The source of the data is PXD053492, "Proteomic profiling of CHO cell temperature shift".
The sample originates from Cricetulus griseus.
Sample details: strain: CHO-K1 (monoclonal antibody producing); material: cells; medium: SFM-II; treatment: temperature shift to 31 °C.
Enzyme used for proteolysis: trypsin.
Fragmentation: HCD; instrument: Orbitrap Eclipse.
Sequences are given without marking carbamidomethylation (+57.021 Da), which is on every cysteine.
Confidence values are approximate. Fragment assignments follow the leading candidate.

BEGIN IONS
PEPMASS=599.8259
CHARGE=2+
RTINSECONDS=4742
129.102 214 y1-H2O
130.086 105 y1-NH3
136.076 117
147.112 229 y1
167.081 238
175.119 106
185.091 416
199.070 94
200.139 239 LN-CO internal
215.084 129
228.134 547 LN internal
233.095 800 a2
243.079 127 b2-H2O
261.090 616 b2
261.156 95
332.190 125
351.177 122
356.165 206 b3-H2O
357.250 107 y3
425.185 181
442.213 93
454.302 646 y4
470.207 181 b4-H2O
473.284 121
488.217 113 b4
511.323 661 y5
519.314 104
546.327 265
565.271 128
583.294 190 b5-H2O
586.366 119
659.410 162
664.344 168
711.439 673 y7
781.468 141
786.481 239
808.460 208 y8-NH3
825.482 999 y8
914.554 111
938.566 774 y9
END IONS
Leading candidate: EMLNISGPPLK
ID confidence: 99%
Modified residues: none
Formula: C53H91N13O16S
Intensity explained: 70%
Bond coverage: 7 of 10
Residues the ladder does not order: E1-M2, I5-S6, P9-L10
Probably co-isolated: NHVVDVSESGLITIAGGK (3+, m/z 599.32): y3 261.16, y4 332.19, b3 351.18, y6 546.33, b5 565.27, y7 659.41, b6 664.34